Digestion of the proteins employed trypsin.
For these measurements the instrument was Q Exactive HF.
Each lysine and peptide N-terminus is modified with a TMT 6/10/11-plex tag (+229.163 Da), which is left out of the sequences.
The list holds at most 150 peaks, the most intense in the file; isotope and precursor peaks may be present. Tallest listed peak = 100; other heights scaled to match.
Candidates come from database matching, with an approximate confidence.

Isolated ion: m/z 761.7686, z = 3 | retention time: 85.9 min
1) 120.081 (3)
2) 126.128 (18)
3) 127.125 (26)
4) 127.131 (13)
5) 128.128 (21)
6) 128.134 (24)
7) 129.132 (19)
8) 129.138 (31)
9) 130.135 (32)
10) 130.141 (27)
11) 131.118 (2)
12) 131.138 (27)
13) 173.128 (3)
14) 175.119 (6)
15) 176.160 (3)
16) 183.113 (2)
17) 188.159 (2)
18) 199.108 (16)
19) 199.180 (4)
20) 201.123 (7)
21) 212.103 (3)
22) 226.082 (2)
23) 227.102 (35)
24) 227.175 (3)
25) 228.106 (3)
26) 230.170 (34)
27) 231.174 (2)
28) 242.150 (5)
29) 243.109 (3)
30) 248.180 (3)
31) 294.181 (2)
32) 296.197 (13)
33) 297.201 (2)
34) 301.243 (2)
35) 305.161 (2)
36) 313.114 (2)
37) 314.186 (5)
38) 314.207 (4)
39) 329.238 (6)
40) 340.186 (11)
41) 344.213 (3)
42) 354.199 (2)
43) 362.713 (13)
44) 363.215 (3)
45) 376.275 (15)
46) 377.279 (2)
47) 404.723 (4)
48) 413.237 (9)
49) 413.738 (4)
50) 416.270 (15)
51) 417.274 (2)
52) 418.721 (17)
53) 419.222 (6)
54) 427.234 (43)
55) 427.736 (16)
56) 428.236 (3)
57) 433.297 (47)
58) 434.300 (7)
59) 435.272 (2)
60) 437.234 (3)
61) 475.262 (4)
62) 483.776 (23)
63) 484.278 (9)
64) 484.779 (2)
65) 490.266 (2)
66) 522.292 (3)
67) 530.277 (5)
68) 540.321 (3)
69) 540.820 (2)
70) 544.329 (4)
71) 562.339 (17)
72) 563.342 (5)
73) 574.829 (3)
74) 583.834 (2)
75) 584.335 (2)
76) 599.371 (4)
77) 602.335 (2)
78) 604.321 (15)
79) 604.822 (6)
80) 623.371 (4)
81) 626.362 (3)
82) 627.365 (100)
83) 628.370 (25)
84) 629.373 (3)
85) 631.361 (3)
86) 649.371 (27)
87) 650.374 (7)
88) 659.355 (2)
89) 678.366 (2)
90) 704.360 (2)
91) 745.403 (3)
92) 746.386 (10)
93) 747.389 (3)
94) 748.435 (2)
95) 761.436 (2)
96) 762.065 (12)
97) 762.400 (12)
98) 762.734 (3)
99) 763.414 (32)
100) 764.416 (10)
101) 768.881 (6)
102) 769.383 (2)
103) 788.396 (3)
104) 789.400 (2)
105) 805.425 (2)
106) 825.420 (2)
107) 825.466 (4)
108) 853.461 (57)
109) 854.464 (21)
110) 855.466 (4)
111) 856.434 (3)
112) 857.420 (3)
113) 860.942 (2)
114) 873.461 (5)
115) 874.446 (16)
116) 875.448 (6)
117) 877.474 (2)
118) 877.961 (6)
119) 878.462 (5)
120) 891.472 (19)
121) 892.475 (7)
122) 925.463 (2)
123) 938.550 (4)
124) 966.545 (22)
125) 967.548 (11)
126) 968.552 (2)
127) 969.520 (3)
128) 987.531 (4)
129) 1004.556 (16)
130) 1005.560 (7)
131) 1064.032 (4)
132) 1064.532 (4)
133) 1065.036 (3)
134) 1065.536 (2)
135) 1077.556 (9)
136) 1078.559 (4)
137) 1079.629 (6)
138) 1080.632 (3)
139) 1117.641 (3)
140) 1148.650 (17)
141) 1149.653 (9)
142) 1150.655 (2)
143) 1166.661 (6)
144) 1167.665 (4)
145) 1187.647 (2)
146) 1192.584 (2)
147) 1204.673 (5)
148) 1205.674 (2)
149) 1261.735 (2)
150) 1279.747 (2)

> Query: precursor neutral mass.
Computed: 2282.284 Da. Method: (m/z − 1.00728) × 3.

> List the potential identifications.
VSPNPELLSLLQNSEGK
ID confidence: confident
Also possible: none found

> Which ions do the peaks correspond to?
376.275 -> y1 | 433.297 -> y2 | 562.339 -> y3 | 649.371 -> y4 | 763.414 -> y5 | 891.472 -> y6 | 1004.556 -> y7 | 1117.641 -> y8 | 1204.673 -> y9 | 329.238 -> b1 | 416.270 -> b2 | 627.365 -> b4 | 853.461 -> b6 | 966.545 -> b7 | 1079.629 -> b8 | 1166.661 -> b9 | 1279.747 -> b10 | 544.329 -> y3-H2O | 631.361 -> y4-H2O | 745.403 -> y5-H2O | 746.386 -> y5-NH3 | 873.461 -> y6-H2O | 874.446 -> y6-NH3 | 437.234 -> y6-H2O(2+) | 987.531 -> y7-NH3 | 1187.647 -> y9-NH3 | 877.474 -> y14-NH3(2+) | 969.520 -> y16-NH3(2+) | 1148.650 -> b9-H2O | 1261.735 -> b10-H2O | 301.243 -> a1 | 599.371 -> a4 | 825.466 -> a6 | 938.550 -> a7 | 173.128 -> internal LS-CO | 183.113 -> internal LS-H2O | 199.108 -> internal PE-CO | 199.180 -> internal LL-CO | 201.123 -> internal LS | 212.103 -> internal PN | 227.102 -> internal PE | 227.175 -> internal LL | 242.150 -> internal LQ | 243.109 -> internal QN | 296.197 -> internal LLS-H2O | 314.207 -> internal LLS | 340.186 -> internal PEL | 230.170 -> cleaved tag | 126.128 -> tag reporter | 127.125 -> tag reporter | 127.131 -> tag reporter | 128.128 -> tag reporter | 128.134 -> tag reporter | 129.132 -> tag reporter | 129.138 -> tag reporter | 130.135 -> tag reporter | 130.141 -> tag reporter | 131.138 -> tag reporter | 228.106 -> internal PE iso1 | 231.174 -> cleaved tag iso1 | 297.201 -> internal LLS-H2O iso1 | 377.279 -> y1 iso1 | 417.274 -> b2 iso1 | 434.300 -> y2 iso1 | 563.342 -> y3 iso1 | 628.370 -> b4 iso1 | 629.373 -> b4 iso2 | 650.374 -> y4 iso1 | 747.389 -> y5-NH3 iso1 | 764.416 -> y5 iso1 | 854.464 -> b6 iso1 | 855.466 -> b6 iso2 | 875.448 -> y6-NH3 iso1 | 892.475 -> y6 iso1 | 967.548 -> b7 iso1 | 968.552 -> b7 iso2 | 1005.560 -> y7 iso1 | 1080.632 -> b8 iso1 | 1149.653 -> b9-H2O iso1 | 1150.655 -> b9-H2O iso2 | 1167.665 -> b9 iso1 | 1205.674 -> y9 iso1

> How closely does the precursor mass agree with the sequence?
m/z (calc) = 761.7702; error = -2.1 ppm.

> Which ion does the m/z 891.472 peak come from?
m/z 891.472 represents y6, namely the last 6 residues (QNSEGK), charge 1+.

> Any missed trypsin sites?
No.